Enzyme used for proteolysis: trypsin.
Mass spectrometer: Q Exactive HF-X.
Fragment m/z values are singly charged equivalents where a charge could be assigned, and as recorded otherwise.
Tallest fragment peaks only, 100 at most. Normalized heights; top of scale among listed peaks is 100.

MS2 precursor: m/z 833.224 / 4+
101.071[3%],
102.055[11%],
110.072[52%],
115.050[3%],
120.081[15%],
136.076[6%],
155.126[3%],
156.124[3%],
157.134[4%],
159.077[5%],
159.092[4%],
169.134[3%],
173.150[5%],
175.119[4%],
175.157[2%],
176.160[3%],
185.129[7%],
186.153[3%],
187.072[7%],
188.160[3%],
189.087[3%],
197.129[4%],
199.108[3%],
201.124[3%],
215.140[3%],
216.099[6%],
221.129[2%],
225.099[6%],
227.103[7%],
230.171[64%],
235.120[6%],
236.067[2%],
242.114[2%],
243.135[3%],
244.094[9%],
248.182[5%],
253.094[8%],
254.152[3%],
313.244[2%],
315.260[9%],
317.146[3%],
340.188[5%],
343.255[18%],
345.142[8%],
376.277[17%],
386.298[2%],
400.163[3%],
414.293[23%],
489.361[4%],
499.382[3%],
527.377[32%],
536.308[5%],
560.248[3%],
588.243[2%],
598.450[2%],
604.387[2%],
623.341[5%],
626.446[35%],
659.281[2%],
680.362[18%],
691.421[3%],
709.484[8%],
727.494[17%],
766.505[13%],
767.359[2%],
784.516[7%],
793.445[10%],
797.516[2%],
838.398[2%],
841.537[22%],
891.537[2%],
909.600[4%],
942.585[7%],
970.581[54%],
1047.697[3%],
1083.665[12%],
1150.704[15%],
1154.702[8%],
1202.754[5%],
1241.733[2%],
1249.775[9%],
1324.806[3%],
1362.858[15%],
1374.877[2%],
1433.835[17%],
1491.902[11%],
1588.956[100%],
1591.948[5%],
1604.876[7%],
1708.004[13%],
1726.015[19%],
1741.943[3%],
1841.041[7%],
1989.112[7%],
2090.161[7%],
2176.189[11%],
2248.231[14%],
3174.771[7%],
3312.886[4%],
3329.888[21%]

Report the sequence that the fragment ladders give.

Precursor m/z = 833.224, charge = 4+, neutral mass = 3328.867 Da.

y fragments, read from the C-terminus, starting with one water and one proton (19.018):
y1 376.277: +357.259 = K(+229.16)
y2 536.308: +160.031 = C(+57.02)
y3 623.341: +87.033 = S
y4 680.362: +57.021 = G
y5 793.445: +113.083 = L/I
y6 1150.704: +357.259 = K(+229.16)
y7 1249.775: +99.071 = V
y8 1362.858: +113.083 = L/I
y9 1491.902: +129.044 = E
y10 1588.956: +97.054 = P
y11 1726.015: +137.059 = H
y12 1841.041: +115.026 = D
y 2176.189: +335.148 = an open gap
Gap between the last y ion and the whole peptide (MH+): 1153.69 = an open gap

b series, reading in from the N-terminus, initial value a proton (1.007):
b1 343.255: +342.248 = L/I with the terminal +229.16
b2 414.293: +71.038 = A
b3 527.377: +113.084 = L/I
b4 626.446: +99.069 = V
b5 727.494: +101.048 = T
b6 784.516: +57.022 = G
b7 841.537: +57.021 = G
b8 970.581: +129.044 = E
b9 1083.665: +113.084 = L/I
b10 1154.702: +71.037 = A
b11 1241.733: +87.031 = S
b 1604.876: +363.143 = an open gap
b 1741.943: +137.067 = H

The complement of y 1841.041 lies 248.11 from b 1241.733: a gap that could be F + T

Partial sequence: [+229.1629]-LALVTGGELAS[248.11 Da]DHPELVK[+229.1629]LGSC[+57.0215]K[+229.1629]. L is written for L/I.

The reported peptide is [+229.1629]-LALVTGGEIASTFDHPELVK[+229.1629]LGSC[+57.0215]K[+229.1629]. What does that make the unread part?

- TF: calculated 248.116, observed 248.11
Its calculated mass is 3328.867 Da, and the precursor gives 3328.867.

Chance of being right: 0.99
Peak identities: y1 at 376.277, y2 at 536.308, y3 at 623.341, y4 at 680.362, y5 at 793.445, y6 at 1150.704, y7 at 1249.775, y8 at 1362.858, y9 at 1491.902, y10 at 1588.956, y11 at 1726.015, y12 at 1841.041, y15 at 2176.189, b1 at 343.255, b2 at 414.293, b3 at 527.377, b4 at 626.446, b5 at 727.494, b6 at 784.516, b7 at 841.537, b8 at 970.581, b9 at 1083.665, b10 at 1154.702, b11 at 1241.733, b14 at 1604.876, b15 at 1741.943, y11-18 at 1708.004, b5-18 at 709.484, b6-18 at 766.505, a1 at 315.260, a2 at 386.298, a3 at 499.382, a4 at 598.450, a8 at 942.585, parent at 3329.888, int. GG at 115.050, int. AL-28 at 157.134, int. TG at 159.077, int. AL at 185.129, int. GE at 187.072, int. ST at 189.087, int. PE-28 at 199.108, int. VT at 201.124, int. EI-28 at 215.140, int. TGG at 216.099, int. DH-28 at 225.099, int. PE at 227.103, int. HP at 235.120, int. EI at 243.135, int. GGE at 244.094, int. DH at 253.094, int. PEL at 340.188, int. TGGE at 345.142, int. FDH at 400.163, int. PELVK[+229.1629]L at 909.600, immonium E at 102.055, immonium H at 110.072, immonium F at 120.081, cleaved tag at 230.171